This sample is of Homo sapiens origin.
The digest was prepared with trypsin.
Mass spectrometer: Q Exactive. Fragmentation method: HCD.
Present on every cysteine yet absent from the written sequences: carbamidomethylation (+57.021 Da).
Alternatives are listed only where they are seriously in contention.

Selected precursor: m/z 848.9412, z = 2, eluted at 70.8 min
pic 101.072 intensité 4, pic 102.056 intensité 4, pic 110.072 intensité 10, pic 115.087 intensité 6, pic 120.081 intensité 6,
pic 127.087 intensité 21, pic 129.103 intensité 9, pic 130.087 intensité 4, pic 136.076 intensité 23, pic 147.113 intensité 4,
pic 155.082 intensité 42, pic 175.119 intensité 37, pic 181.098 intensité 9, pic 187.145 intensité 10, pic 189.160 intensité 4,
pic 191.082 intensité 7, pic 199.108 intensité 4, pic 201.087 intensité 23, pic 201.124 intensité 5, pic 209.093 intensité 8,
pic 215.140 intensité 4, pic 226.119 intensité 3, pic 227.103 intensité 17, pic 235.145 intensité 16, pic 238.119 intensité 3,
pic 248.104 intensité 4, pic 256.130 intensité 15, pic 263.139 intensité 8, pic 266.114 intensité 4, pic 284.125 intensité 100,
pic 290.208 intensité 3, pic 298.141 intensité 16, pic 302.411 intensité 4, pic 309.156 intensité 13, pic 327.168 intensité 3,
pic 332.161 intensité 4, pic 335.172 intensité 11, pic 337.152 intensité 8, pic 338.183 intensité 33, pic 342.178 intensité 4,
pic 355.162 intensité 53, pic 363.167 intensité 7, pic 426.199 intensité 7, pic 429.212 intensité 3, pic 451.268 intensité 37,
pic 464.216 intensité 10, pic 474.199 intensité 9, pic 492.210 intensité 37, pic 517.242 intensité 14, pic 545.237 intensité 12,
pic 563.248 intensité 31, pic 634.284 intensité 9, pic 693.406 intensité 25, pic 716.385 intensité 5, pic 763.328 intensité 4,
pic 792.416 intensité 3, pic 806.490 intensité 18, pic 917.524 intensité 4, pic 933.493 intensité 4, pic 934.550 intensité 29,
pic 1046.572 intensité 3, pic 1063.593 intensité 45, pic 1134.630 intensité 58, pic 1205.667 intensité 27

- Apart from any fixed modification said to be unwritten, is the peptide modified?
  Yes, it has cyclisation to pyroglutamate on the N-terminus and a diglycine remnant of ubiquitin on K11.

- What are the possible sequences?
  [-17.0265]-QPGPEAAEQLK[+114.0429]LYR
Confidence: confident, 99%
Competing matches: nothing close

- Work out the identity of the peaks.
  * 284.125 = internal GPE
* 1134.630 = y8
* 355.162 = internal GPEA
* 1063.593 = y7
* 155.082 = internal PG
* 451.268 = y3
* 175.119 = y1
* 492.210 = b5
* 338.183 = y2
* 563.248 = b6
* 934.550 = y6
* 1205.667 = y9
* 693.406 = y4
* 201.087 = internal EA
* 136.076 = Y immonium
* 127.087 = internal PG-CO
* 806.490 = y5
* 227.103 = internal PE
* 298.141 = internal PEA
* 545.237 = b6-H2O
* 335.172 = a4
* 464.216 = a5
* 474.199 = b5-H2O
* 181.098 = a2
* 634.284 = b7
* 209.093 = b2
* 191.082 = b2-H2O
* 363.167 = b4
* 716.385 = y11++
* 248.104 = b3-H2O
* 917.524 = y6-NH3
* 266.114 = b3
* 101.072 = Q immonium
* 102.056 = E immonium
* 199.108 = internal PE-CO
* 763.328 = b8
* 1046.572 = y7-NH3
* 238.119 = a3